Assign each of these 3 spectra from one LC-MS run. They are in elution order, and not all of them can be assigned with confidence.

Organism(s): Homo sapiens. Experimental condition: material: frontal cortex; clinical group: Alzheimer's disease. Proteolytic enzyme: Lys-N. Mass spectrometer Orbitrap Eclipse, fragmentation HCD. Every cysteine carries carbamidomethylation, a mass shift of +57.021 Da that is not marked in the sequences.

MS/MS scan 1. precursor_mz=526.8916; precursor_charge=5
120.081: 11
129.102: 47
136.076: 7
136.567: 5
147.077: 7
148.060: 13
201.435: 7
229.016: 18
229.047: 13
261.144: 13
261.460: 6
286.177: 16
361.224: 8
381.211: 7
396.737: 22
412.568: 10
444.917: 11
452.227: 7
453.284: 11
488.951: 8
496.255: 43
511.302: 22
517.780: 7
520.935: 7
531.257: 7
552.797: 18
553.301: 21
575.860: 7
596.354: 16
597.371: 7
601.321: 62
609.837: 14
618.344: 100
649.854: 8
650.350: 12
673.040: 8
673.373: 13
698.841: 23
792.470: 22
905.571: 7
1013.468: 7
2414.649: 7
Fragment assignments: y10++ = 496.255 | y11++ +I = 552.797 | y12++ +P = 601.321 | y13++ +P = 649.854 | y20+++ = 673.040 | b11++ = 618.344 | b11+++ = 412.568 | b12+++ +P = 444.917 | b11-NH3++ = 609.837 | imm(Y) = 136.076 | y11++ 13C = 553.301 | y13++ 13C = 650.350 | y20+++ 13C = 673.373
Matches: {"KREEAPSLRPAPPPISGGGYRARPA": 0.90}
Theoretical neutral mass: 2629.4201 Da
Error: +0.6 ppm
Protein match: Fibrinogen beta chain (FGB, P02675)
Order taken from the database: K1-A5, P6-A11, S16-A25

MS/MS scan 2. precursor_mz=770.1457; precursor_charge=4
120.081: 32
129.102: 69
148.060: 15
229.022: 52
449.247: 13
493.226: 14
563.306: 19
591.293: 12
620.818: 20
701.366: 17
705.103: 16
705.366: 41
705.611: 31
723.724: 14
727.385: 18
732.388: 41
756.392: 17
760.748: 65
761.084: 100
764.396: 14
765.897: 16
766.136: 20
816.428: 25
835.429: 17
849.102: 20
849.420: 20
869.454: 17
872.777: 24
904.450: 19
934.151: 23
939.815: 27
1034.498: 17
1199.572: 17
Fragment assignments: y1 +E = 148.060 | y12++ = 705.366 | y18++ = 1034.498 | b7++ = 449.247 | b9++ +LD = 563.306 | b10++ +D = 620.818 | b21+++ = 849.102 | b22+++ +A = 872.777 | b24+++ +SN = 939.815 | p-NH3++++ = 765.897
Matches: {"KNRLQQELDDLTVDLDHQRQVASNLE": 0.90}
Theoretical neutral mass: 3076.5538 Da
Error: -0.0 ppm
Protein match: Myosin-10 (MYH10, P35580)
Order taken from the database: K1-E7, L11-D14, L15-V21, S23-N24

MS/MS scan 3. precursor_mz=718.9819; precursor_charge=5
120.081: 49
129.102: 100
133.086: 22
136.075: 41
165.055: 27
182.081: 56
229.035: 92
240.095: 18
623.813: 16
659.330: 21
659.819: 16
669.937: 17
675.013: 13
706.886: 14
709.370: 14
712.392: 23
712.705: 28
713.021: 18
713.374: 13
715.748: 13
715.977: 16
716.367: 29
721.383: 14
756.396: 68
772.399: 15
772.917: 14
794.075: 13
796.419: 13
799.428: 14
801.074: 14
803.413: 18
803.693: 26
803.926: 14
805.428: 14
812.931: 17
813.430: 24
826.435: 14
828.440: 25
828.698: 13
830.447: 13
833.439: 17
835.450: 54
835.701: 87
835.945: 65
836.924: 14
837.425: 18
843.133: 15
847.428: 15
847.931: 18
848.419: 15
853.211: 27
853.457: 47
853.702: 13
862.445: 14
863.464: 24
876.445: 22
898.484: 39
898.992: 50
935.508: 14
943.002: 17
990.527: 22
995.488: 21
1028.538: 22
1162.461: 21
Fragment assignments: y1 +Y = 182.081 | b2++ +KK = 129.102 | b7 = 716.367 | b12++ = 623.813 | b13++ +A = 659.330 | b15++ +LI = 772.399 | b16++ +E = 836.924 | imm(Y) = 136.075 | b16++ 13C = 837.425
Matches: {"KKAMEGAGTDEKALIEILATRTNAEIRAINEAY": 0.60}